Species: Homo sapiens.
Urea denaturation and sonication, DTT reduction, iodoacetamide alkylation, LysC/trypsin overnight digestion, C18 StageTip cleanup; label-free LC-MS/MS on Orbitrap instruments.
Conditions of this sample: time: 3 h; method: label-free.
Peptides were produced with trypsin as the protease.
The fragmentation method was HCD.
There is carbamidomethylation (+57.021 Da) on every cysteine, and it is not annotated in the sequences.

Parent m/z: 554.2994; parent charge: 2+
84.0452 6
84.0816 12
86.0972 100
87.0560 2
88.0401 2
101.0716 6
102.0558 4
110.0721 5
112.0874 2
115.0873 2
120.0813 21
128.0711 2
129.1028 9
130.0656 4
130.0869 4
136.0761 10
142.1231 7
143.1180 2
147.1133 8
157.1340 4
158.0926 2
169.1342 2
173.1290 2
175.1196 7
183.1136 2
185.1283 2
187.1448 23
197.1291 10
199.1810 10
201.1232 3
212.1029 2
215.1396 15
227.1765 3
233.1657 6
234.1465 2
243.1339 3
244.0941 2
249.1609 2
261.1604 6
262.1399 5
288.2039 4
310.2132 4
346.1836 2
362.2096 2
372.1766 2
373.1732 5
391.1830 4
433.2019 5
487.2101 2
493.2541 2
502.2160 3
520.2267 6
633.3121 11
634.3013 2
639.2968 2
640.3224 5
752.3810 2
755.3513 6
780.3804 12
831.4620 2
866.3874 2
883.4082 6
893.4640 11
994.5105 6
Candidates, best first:
- ITLFLEEDK - firm
Theoretical neutral mass: 1106.5859 Da
Intensity explained: 70%
Cleavages seen: 8 of 8
Source protein: Anillin (ANLN, Q9NQW6)
Protein positions: 522-530
Species: Homo sapiens
Stretches of unproven order: none
Peak assignments: 84.0452 [imm. E-H2O]; 84.0816 [imm. K-NH3]; 86.0972 [imm. L/I]; 88.0401 [imm. D]; 102.0558 [imm. E]; 120.0813 [imm. F]; 129.1028 [y1-H2O]; 130.0869 [y1-NH3]; 147.1133 [y1]; 187.1448 [a2]; 197.1291 [b2-H2O]; 215.1396 [b2]; 233.1657 [LF-CO internal]; 243.1339 [LE internal]; 261.1604 [LF internal]; 262.1399 [y2]; 310.2132 [b3-H2O]; 362.2096 [TLF internal]; 372.1766 [LEE internal]; 373.1732 [y3-H2O]; 391.1830 [y3]; 502.2160 [y4-H2O]; 520.2267 [y4]; 633.3121 [y5]; 780.3804 [y6]; 893.4640 [y7]; 994.5105 [y8]
Further peaks fit a co-eluting peptide: LLQDFFNGR, 2+, precursor 555.29. Ions: 175.1196 [y1]; 227.1765 [b2]; 346.1836 [y3]; 493.2541 [y4]; 640.3224 [y5]; 755.3513 [y6]; 883.4082 [y7]